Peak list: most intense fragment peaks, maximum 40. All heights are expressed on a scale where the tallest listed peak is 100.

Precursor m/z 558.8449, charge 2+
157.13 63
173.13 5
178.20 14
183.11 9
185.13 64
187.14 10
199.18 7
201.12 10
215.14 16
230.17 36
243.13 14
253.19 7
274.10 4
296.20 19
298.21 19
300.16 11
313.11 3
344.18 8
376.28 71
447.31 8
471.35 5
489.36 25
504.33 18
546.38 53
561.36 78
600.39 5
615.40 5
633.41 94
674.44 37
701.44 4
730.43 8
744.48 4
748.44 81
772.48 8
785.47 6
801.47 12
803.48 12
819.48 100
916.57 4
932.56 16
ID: ALIADSGLK(+229.16)
Posterior probability: 99%
Alternatives: -
Mods: a TMT 6/10/11-plex tag on K9
Formula: C47[13C]4H90N11[15N]O15
Share of listed intensity explained: 69%
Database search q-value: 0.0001
From protein: Succinate--CoA ligase [ADP-forming] subunit beta, mitochondrial (Sucla2, Q9Z2I9)
Location: 418-426
Protein's organism: Mus musculus
Order not shown by the fragments: A1-L2
Identified fragments:
819.48  y6
633.41  y4
748.44  y5
376.28  y1
185.13  b2
157.13  a2
546.38  y3
230.17  tag ion
489.36  y2
298.21  b3
932.56  y7
801.47  y6-H2O
300.16  IAD internal
730.43  y5-H2O
471.35  y2-H2O
615.40  y4-H2O
274.10  ADS internal

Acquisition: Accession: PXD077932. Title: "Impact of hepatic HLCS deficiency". The sample was taken from Mus musculus. Sample details: run type: fraction series; material: liver; genotype: Hlcs floxed; time: 24 h fasted; tmt mix: eGFP-injected control and iCre-injected Hlcs liver knockout; fraction: 15. Digested with trypsin. MS2 spectra: HCD, acquired on Orbitrap Fusion Lumos.